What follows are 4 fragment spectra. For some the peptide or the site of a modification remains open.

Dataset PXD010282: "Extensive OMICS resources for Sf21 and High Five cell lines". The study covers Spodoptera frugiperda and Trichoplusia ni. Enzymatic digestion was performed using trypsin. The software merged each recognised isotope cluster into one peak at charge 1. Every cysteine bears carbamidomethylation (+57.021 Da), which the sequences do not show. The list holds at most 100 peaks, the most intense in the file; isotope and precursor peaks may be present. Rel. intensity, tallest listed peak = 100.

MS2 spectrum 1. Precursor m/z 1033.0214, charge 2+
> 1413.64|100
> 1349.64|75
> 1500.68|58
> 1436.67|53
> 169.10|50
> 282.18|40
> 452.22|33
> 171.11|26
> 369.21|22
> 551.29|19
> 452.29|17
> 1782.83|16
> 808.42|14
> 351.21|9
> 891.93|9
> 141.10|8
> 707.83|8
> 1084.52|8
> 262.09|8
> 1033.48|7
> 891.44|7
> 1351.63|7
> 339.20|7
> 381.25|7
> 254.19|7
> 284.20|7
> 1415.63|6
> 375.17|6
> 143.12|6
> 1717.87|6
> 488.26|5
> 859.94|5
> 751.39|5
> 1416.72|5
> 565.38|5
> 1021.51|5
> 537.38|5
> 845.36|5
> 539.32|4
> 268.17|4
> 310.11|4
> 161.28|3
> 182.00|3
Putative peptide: VALPALSPTMEM(ox)GSIVSW(diox)K (leaning) / VALPALSPTM(ox)EMGSIVSW(diox)K (doubtful)
Localization is not certain.
Fragment annotation, taking the likeliest candidate: 141.10 is int. PA-CO, 143.12 is a2, 169.10 is int. PA, 171.11 is b2, 282.18 is int. ALP, 284.20 is b3, 369.21 is int. PALS, 381.25 is b4, 452.22 is y3, 452.29 is b5, 537.38 is a6, 551.29 is y4, 565.38 is b6, 751.39 is y6, 808.42 is y7, 1084.52 is y9, 1349.64 is y12-CH4SO, 1413.64 is y12, 1436.67 is y13-CH4SO, 1500.68 is y13

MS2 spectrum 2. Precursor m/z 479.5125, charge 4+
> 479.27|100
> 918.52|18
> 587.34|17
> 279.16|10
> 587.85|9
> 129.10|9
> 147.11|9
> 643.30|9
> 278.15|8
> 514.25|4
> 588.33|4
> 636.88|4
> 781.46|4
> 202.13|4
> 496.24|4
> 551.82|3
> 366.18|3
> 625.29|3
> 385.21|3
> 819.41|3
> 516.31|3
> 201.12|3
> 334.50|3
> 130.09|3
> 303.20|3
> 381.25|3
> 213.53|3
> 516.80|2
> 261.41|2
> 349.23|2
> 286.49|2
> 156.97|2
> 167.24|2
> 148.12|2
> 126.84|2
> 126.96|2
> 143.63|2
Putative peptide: (fo)-KLDEEVAALHLDHLGVK (fairly confident)
Chemical formula: C85H139N23O27 | Residues whose order the peaks leave open: K1-D3, L11-L14, G15-V16
Fragment annotation: 129.10 is a1, 130.09 is y1-NH3, 147.11 is y1, 148.12 is y1+i, 303.20 is y3, 366.18 is int. HLD, 385.21 is b3, 496.24 is b4-H2O, 514.25 is b4, 516.31 is y9^2, 551.82 is y10^2, 587.34 is y11^2, 587.85 is y11^2+i, 625.29 is b5-H2O, 636.88 is y12^2, 643.30 is b5, 781.46 is y7, 918.52 is y8

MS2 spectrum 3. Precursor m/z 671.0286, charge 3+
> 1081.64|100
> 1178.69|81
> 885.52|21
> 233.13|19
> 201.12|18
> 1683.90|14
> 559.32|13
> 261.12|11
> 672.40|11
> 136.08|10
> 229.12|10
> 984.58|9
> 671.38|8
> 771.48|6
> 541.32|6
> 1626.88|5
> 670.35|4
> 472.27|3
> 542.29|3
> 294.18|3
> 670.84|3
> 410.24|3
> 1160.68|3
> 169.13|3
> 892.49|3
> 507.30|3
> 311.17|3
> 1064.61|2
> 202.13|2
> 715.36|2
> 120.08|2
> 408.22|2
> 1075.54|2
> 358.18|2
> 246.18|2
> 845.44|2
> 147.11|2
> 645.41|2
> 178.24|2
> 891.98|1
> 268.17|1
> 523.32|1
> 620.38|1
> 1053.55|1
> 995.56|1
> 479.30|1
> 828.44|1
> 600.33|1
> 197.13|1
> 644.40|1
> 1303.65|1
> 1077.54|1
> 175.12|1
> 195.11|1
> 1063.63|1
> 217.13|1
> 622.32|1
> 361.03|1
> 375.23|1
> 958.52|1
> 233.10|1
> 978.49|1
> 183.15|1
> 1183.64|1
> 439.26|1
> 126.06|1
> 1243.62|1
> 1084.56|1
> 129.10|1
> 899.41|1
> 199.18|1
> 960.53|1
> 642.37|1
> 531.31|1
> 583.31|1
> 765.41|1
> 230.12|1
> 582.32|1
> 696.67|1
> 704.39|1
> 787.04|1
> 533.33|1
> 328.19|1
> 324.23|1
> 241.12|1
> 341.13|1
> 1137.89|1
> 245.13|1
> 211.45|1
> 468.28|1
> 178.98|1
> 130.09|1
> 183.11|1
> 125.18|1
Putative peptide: DLVGPLIDLPQIDQPEVK and a sodium ion in place of a proton (+21.982 Da), position not fixed by the fragments (leaning)
Fragment annotation: 129.10 is y1-H2O, 130.09 is y1-NH3, 147.11 is y1, 201.12 is a2, 202.13 is a2+i, 229.12 is b2, 230.12 is b2+i, 246.18 is y2, 328.19 is b3, 375.23 is y3, 472.27 is y4, 582.32 is y5-H2O, 583.31 is y5-NH3, 600.33 is y5, 715.36 is y6, 765.41 is y13^2, 828.44 is y7, 845.44 is b8, 891.98 is y16^2, 958.52 is b9, 1053.55 is y9, 1183.64 is b11, 1303.65 is y11, 1626.88 is y14, 1683.90 is y15

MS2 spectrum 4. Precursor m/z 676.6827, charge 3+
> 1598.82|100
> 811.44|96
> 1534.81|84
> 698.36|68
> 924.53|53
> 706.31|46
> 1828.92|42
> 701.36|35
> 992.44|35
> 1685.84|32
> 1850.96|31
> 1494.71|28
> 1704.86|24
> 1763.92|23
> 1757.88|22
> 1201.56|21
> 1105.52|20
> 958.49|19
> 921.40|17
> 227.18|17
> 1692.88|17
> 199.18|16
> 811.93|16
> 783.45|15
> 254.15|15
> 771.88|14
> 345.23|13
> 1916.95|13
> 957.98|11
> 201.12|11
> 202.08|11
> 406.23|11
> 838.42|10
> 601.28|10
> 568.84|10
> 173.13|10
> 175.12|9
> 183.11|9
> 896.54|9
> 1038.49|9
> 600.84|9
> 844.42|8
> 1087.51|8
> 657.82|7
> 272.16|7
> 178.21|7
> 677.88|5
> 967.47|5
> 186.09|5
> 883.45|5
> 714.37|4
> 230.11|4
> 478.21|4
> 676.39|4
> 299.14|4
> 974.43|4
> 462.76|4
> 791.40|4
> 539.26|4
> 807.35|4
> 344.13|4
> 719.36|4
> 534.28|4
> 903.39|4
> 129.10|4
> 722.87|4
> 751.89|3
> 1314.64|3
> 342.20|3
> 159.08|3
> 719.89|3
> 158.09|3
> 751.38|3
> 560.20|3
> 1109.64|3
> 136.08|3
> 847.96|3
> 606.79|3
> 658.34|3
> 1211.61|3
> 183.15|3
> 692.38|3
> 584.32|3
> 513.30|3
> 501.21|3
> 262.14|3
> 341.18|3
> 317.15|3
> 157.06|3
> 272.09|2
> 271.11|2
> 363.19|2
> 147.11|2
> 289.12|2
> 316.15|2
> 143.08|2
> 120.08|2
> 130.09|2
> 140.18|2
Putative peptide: ISAASPGEDWM(ox)VVRPLQR (leaning) / ISAASPGEDW(ox)MVVRPLQR (doubtful)
Localization is not certain.
Fragment annotation, taking the likeliest candidate: 158.09 is y1-NH3, 173.13 is a2, 175.12 is y1, 183.11 is b2-H2O, 201.12 is b2, 254.15 is b3-H2O, 272.16 is b3, 568.84 is y9-CH4SO^2, 600.84 is y9^2, 658.34 is y10^2, 714.37 is y11-NH3^2, 722.87 is y11^2, 751.38 is y12^2, 751.89 is y12^2+i, 791.40 is y13-NH3^2, 957.98 is y17^2, 1534.81 is y13-CH4SO, 1598.82 is y13, 1685.84 is y14, 1692.88 is y15-CH4SO, 1763.92 is y16-CH4SO, 1850.96 is y17-CH4SO